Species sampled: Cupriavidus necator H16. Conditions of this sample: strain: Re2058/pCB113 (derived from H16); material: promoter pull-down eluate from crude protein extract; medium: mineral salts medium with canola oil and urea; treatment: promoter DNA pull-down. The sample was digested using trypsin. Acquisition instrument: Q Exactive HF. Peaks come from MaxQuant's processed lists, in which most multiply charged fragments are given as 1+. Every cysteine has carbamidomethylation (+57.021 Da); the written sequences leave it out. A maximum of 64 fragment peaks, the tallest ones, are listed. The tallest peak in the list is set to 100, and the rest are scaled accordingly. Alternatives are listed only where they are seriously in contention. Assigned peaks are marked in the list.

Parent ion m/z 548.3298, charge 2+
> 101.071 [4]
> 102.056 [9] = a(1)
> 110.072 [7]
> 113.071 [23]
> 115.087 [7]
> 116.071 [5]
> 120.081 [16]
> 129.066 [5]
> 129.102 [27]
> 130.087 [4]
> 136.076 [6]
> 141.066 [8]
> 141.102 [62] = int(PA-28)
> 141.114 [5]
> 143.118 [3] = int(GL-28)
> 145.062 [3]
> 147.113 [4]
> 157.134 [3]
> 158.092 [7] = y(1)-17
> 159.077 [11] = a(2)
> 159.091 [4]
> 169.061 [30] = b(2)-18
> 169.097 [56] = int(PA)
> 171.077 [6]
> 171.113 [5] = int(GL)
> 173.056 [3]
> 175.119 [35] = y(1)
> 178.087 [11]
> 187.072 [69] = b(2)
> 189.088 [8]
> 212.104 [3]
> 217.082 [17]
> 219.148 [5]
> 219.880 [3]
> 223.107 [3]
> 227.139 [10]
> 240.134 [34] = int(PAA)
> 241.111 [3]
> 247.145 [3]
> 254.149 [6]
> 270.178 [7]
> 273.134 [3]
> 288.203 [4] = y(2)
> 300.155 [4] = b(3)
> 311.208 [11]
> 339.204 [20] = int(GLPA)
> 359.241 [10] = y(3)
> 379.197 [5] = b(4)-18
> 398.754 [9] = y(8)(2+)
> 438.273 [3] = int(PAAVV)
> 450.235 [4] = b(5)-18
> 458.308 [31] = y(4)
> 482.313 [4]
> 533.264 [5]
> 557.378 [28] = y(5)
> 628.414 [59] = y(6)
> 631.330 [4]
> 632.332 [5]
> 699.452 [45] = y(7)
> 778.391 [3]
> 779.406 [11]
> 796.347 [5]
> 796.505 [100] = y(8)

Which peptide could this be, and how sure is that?
EGLPAAVVALR 0.99

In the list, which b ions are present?
b2 and b3.

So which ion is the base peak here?
The signal at m/z 796.505 is annotated y(8): the last 8 residues (PAAVVALR), charge 1+.

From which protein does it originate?
NAD(P)H-dependent oxidoreductase (H16_A1676, Q0KB16), residues 53 to 63.